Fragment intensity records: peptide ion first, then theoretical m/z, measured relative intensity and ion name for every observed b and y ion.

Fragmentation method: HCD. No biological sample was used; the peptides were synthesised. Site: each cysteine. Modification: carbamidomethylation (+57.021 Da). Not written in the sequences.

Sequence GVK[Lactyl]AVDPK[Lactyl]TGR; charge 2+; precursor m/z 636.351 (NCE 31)
175.119	26	y1
232.140	7	y2
315.682	1	y5(2+)
333.188	5	y3
357.213	48	b3
428.250	15	b4
527.319	3	b5
533.304	1	y4
558.306	12	y9(2+)
607.841	1	y10(2+)
630.357	100	y5
642.346	1	b6
745.384	32	y6
844.452	28	y7
915.489	45	y8
1040.562	1	b9
1097.584	1	b10
1115.605	7	y9

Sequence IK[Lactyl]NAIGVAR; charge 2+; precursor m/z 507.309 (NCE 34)
175.119	27	y1
246.156	5	y2
314.207	16	b2
345.224	2	y3
402.246	22	y4
428.250	7	b3
450.767	8	y8(2+)
499.287	7	b4
515.330	18	y5
586.367	21	y6
700.410	100	y7
900.526	30	y8

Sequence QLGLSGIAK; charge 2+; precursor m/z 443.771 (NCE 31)
147.113	58	y1
218.150	77	y2
242.150	4	b2
299.171	10	b3
331.234	37	y3
379.742	8	y8(2+)
412.255	16	b4
499.287	2	b5
556.309	1	b6
669.393	5	b7
758.477	100	y8